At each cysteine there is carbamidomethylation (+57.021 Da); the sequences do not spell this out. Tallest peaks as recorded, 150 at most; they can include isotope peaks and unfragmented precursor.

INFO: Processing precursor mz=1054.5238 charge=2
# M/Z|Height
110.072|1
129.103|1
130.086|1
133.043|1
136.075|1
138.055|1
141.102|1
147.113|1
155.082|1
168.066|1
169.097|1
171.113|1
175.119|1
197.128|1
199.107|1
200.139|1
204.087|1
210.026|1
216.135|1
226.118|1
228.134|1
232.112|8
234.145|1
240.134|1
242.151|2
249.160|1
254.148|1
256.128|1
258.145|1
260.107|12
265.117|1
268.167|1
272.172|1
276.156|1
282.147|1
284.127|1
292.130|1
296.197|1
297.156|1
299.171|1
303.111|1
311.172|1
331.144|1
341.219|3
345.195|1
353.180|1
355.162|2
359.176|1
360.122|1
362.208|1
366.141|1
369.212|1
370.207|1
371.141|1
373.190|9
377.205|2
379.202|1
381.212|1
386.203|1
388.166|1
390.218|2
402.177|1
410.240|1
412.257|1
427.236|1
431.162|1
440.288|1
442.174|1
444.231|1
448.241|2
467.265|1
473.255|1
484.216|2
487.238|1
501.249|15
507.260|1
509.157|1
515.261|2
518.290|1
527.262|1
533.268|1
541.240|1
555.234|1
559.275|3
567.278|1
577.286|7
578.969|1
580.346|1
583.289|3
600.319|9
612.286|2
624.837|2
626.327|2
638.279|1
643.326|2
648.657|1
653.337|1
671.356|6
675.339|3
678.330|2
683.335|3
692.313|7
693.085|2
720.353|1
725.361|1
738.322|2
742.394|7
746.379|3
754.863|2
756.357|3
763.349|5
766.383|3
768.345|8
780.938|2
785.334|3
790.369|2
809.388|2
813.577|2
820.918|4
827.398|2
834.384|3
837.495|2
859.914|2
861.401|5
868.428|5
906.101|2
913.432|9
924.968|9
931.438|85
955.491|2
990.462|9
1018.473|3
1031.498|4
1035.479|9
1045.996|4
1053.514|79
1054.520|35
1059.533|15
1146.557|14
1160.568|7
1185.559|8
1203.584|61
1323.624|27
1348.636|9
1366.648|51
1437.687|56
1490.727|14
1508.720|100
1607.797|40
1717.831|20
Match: CVIQVAAYGSKPAADEATEK [very high]
Elemental formula: C90H146N24O32S; Monoisotopic mass: 2107.0256 Da; Precursor mass error: +3.5 ppm; Cleavages seen: 18 of 19; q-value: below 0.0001; Source protein: SAG-related sequence protein SRS48K (TGVEG_441960, V4YIR2); Residues: 175-194; Neutral mass: 2107.033 Da
Peak annotations:
  147.113 y(1)
  276.156 y(2)
  377.205 y(3)
  448.241 y(4)
  577.286 y(5)
  692.313 y(6)
  763.349 y(7)
  834.384 y(8)
  931.438 y(9)
  1059.533 y(10)
  1146.557 y(11)
  1203.584 y(12)
  1366.648 y(13)
  1437.687 y(14)
  1508.720 y(15)
  754.863 y(15) 2+
  1607.797 y(16)
  868.428 y(17) 2+
  924.968 y(18) 2+
  260.107 b(2)
  373.190 b(3)
  501.249 b(4)
  600.319 b(5)
  671.356 b(6)
  742.394 b(7)
  766.383 b(15) 2+
  129.103 y(1)-H2O
  130.086 y(1)-NH3
  258.145 y(2)-H2O
  559.275 y(5)-H2O
  913.432 y(9)-H2O
  1348.636 y(13)-H2O
  1490.727 y(15)-H2O
  1717.831 y(17)-H2O
  859.914 y(17)-NH3 2+
  583.289 b(5)-NH3
  653.337 b(6)-H2O
  725.361 b(7)-NH3
  1031.498 b(10)-H2O
  1160.568 b(11)-NH3
  133.043 a(1)
  232.112 a(2)
  345.195 a(3)
  473.255 a(4)
  1054.520 precursor 2+
  141.102 PA-CO internal
  169.097 PA internal
  171.113 VA internal
  200.139 QV-CO internal
  216.135 SK internal
  228.134 QV internal
  240.134 PAA internal
  242.151 IQ internal
  292.130 AYG internal
  299.171 QVA internal
  341.219 VIQ internal
  355.162 PAAD internal
  370.207 QVAA internal
  412.257 IQVA internal
  440.288 VIQV internal
  136.075 imm. Y

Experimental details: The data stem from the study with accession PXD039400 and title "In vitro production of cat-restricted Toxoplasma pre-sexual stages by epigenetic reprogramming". The study covers Homo sapiens and Toxoplasma gondii RH. The digesting enzyme was trypsin. MS used: Q Exactive HF.